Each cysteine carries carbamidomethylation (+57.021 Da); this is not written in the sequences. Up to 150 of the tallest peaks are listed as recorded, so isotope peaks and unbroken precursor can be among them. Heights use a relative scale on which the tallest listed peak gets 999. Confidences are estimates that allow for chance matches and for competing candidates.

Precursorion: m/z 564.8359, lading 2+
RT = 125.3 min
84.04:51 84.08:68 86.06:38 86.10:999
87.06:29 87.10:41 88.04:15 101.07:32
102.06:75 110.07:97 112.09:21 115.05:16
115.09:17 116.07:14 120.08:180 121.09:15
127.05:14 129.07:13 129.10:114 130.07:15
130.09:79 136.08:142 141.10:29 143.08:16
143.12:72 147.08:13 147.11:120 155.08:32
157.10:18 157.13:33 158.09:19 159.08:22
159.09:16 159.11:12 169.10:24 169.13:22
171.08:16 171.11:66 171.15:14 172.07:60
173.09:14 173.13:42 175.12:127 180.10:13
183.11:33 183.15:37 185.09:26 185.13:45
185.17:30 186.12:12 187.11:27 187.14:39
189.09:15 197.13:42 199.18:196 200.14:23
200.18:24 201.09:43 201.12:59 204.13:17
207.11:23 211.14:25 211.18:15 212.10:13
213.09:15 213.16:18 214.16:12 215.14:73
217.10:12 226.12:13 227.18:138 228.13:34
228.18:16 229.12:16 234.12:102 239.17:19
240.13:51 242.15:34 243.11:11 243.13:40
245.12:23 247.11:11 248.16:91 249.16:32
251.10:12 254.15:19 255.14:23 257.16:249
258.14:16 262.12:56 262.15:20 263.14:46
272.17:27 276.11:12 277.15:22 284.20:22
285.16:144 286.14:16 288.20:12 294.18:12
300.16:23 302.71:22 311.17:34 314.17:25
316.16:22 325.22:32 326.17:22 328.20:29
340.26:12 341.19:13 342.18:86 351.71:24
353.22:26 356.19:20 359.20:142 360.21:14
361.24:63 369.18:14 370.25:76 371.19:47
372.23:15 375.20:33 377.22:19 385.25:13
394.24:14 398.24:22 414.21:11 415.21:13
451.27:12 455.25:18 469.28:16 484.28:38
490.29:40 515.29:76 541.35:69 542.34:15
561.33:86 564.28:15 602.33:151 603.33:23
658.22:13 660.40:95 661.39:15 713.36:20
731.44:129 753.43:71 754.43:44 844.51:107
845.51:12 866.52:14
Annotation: 147.11 = y1 +K, 248.16 = y2 +T, 361.24 = y3 +L, 490.29 = y4 +E, 561.33 = y5 +A, 660.40 = y6 +V, 731.44 = y7 +A, 844.51 = y8 +L, 115.05 = b2 +GG, 172.07 = b3 +G, 285.16 = b4 +L, 398.24 = b5 +L, 469.28 = b6 +A, 129.10 = y1-18, 130.09 = y1-17, 451.27 = b6-18, 87.06 = a2, 257.16 = a4, 370.25 = a5, 228.13 = GGL internal, 242.15 = AVA internal, 284.20 = GLL internal, 300.16 = VAE internal, 314.17 = AEL internal, 371.19 = AVAE internal, 84.04 = immonium E-18, 84.08 = immonium K-17, 86.10 = immonium L/I, 102.06 = immonium E, 87.10 = immonium L/I isotope
Peptide: GGGLLAVAELTK
Est. probability: 0.99
PTMs: none | Chemical formula: C50H89N13O16 | Error: +2.0 ppm | Share of listed intensity explained: 42% | Cleavages seen: 10 of 11 | From protein: RNA helicase (sacy-1, Q9N5K1) | Protein positions: 131-142

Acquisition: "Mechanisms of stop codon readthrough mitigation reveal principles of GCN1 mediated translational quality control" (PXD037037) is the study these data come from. Species listed for the study: Caenorhabditis elegans and Homo sapiens. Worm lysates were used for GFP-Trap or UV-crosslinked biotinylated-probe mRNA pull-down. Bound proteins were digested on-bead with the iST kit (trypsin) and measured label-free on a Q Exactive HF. Cleavage enzyme: trypsin. MS/MS on Q Exactive HF, fragmentation by HCD.